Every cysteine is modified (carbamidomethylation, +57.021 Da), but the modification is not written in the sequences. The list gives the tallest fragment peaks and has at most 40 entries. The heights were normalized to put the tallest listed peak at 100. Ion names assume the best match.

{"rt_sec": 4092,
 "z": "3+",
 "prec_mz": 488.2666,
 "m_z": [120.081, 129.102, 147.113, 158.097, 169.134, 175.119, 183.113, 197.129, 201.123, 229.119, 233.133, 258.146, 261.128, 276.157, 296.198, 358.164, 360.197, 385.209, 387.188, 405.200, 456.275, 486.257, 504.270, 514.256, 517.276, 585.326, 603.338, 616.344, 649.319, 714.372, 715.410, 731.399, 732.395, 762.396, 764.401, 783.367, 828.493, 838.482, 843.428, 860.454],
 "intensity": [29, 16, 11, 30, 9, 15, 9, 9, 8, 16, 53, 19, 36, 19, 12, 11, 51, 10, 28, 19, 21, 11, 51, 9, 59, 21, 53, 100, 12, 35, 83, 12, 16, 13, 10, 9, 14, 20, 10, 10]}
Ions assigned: 147.11 y(1), 276.16 y(2), 405.20 y(3), 504.27 y(4), 603.34 y(5), 731.40 y(6), 585.33 b(5), 732.40 b(6), 860.45 b(7), 129.10 y(1)-18, 258.15 y(2)-18, 387.19 y(3)-18, 486.26 y(4)-18, 843.43 b(7)-17, 358.16 int EVE, 120.08 Imm-F
Candidates, best first: {"VKEVEFQVVEEK": "99%"}
Modified residues: none
Calculated mass: 1461.7715 Da
Intensity explained: 34%
Bond coverage: 7 of 11
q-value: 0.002
Observed mass: 1461.778 Da
Order not shown by the fragments: V1-E5

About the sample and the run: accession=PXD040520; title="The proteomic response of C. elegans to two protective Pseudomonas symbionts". The specimen is from Caenorhabditis elegans. The sample: material: whole body; genotype: wild type; treatment: Escherichia coli OP50 (control); time: 12 h post L4 (young adult); medium: peptone-free medium plates. The protease used was trypsin. MS instrument: Orbitrap Fusion Lumos | fragmentation: HCD.